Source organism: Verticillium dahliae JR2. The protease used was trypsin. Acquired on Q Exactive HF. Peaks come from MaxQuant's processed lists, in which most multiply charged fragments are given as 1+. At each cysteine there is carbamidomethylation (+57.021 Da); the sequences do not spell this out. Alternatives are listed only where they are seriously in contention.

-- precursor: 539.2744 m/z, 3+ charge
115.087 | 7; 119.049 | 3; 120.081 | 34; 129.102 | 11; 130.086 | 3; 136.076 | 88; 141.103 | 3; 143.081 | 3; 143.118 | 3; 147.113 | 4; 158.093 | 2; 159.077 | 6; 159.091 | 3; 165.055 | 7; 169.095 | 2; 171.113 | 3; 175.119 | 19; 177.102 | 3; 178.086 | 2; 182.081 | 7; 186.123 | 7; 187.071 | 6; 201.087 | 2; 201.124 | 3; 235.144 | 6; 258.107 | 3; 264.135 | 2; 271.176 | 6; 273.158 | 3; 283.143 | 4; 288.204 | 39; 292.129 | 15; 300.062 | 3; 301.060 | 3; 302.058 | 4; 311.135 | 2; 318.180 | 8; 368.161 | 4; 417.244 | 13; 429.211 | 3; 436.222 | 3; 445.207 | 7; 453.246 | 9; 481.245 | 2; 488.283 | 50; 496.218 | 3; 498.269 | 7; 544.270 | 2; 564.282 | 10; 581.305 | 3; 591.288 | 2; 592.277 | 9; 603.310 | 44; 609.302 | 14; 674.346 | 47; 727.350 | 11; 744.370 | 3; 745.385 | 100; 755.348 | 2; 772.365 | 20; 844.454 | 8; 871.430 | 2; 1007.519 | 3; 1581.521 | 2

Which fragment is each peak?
{"175.119": "y1 +R", "288.204": "y2 +L", "417.244": "y3 +E", "488.283": "y4 +A", "603.310": "y5 +D", "674.346": "y6 +A", "745.385": "y7 +A", "844.454": "y8 +V", "1007.519": "y9 +Y", "171.113": "b2 +LG", "318.180": "b3 +F", "481.245": "b4 +Y", "609.302": "b5 +Q", "772.365": "b6 +Y", "871.430": "b7 +V", "158.093": "y1-NH3", "271.176": "y2-NH3", "591.288": "b5-H2O", "592.277": "b5-NH3", "755.348": "b6-NH3", "143.118": "a2", "453.246": "a4", "581.305": "a5", "744.370": "a6", "115.087": "int. AA-CO", "143.081": "int. AA", "159.077": "int. AD-CO", "187.071": "int. AD", "201.087": "int. AE", "258.107": "int. AAD", "264.135": "int. YQ-CO", "292.129": "int. YQ", "368.161": "int. GFY", "496.218": "int. GFYQ", "120.081": "immonium F", "136.076": "immonium Y"}

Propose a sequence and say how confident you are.
LGFYQYVAADAELR (very strong, 99%)

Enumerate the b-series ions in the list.
b2, b3, b4, b5, b6 and b7.

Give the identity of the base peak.
That's y7 at m/z 745.385, in other words the last 7 residues (AADAELR), charge 1+.

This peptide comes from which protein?
Peptidase M3A/M3B catalytic domain-containing protein (VDGE_07942, A0A444S5W7), residues 73 to 86 (shared; other genes: 1).